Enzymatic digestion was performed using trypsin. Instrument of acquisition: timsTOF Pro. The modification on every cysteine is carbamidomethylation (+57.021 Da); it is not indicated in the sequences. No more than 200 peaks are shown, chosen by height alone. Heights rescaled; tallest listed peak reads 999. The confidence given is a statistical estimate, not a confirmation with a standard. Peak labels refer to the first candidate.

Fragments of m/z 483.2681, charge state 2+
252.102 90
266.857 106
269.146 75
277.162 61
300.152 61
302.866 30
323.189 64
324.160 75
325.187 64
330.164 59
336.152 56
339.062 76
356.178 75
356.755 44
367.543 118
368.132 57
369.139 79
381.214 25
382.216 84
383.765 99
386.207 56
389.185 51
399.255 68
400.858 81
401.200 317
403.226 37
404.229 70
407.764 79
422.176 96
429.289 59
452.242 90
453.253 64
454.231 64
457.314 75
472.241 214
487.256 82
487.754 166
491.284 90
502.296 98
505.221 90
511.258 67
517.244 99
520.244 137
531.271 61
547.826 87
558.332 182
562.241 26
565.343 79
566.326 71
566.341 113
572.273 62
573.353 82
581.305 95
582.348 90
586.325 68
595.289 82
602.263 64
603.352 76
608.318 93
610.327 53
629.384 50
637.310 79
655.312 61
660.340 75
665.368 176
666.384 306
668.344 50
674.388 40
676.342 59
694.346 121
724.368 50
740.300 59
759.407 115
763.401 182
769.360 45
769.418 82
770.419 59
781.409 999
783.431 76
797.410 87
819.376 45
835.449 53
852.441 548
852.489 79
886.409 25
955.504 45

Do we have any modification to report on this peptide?
No, there is none to report.

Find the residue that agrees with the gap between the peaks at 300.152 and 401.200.
The gap equals 101.048 and corresponds to threonine (T), which has a residue mass of 101.048.

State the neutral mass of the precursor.
964.522 Da, which is the difference m/z − 1.00728 multiplied by 2.

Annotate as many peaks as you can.
y3: 381.214
y4: 452.242
y5: 565.343
y6: 666.384
y7: 781.409
y8: 852.441
b3: 300.152
b4: 401.200
y6-NH3²⁺: 325.187
y7-H2O: 763.401
internal DTL: 330.164

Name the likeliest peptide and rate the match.
1. LADTLAYAK 99%

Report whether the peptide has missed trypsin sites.
The peptide contains none.

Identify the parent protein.
Arabinose-5-phosphate isomerase (CCNA_02346, A0A0H3CA79), residues 106 to 114.

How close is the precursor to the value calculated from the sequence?
The theoretical m/z is 483.2687, which gives an error of -1.3 ppm.

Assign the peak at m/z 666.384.
The ion y6 accounts for m/z 666.384: the last 6 residues (TLAYAK), charge 1+.